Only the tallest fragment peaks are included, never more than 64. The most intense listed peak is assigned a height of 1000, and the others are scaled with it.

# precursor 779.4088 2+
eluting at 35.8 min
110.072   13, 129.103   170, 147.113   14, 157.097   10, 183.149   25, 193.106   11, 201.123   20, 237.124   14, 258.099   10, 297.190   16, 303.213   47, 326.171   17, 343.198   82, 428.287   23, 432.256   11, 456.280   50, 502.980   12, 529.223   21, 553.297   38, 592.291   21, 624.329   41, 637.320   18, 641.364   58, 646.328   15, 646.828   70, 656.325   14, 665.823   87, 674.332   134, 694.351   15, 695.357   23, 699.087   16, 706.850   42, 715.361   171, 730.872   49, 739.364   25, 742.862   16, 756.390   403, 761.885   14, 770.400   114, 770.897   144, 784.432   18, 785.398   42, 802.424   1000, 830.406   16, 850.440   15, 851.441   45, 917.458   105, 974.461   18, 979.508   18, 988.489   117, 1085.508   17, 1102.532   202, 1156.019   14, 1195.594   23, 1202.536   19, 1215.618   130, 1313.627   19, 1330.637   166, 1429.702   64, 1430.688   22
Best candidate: KVDLNADPLC(+57.02)ERK (confidence 99%)
Molecular formula: C65H112N20O22S | Calculated monoisotopic mass: 1556.7981 Da | Precursor error: +3.2 ppm | Bond coverage: 11 of 12 | From protein: Breast cancer type 1 susceptibility protein (BRCA1, P38398) | Protein positions: 339-351 | Neutral mass: 1556.803 Da | Residues the ladder does not order: P8-L9
Annotated peaks:
110.072   13 ?, 129.103   170 y1-H2O, 147.113   14 y1, 157.097   10 ?, 183.149   25 ?, 193.106   11 ?, 201.123   20 ?, 237.124   14 ?, 258.099   10 ?, 297.190   16 ?, 303.213   47 y2, 326.171   17 b3-NH3, 343.198   82 b3, 428.287   23 a4, 432.256   11 y3, 456.280   50 b4, 502.980   12 ?, 529.223   21 ?, 553.297   38 b5-NH3, 592.291   21 y4, 624.329   41 b6-NH3, 637.320   18 ?, 641.364   58 b6, 646.328   15 ?, 646.828   70 ?, 656.325   14 ?, 665.823   87 y11(2+), 674.332   134 ?, 694.351   15 ?, 695.357   23 ?, 699.087   16 ?, 706.850   42 y12-NH3(2+), 715.361   171 y12(2+), 730.872   49 ?, 739.364   25 b7-NH3, 742.862   16 ?, 756.390   403 b7, 761.885   14 ?, 770.400   114 precursor-H2O(2+), 770.897   144 precursor-NH3(2+), 784.432   18 ?, 785.398   42 y6-NH3, 802.424   1000 y6, 830.406   16 ?, 850.440   15 ?, 851.441   45 ?, 917.458   105 y7, 974.461   18 ?, 979.508   18 ?, 988.489   117 y8, 1085.508   17 y9-NH3, 1102.532   202 y9, 1156.019   14 ?, 1195.594   23 ?, 1202.536   19 ?, 1215.618   130 y10, 1313.627   19 y11-NH3, 1330.637   166 y11, 1429.702   64 y12, 1430.688   22 ?

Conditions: Source organism: Homo sapiens. Recorded for this sample: strain: U2OS; treatment: hydroxyurea; time: 24 h; extract: His10-SUMO-2 conjugate purification (denaturing). Proteins were proteolysed with trypsin. Fragment ions were generated by HCD.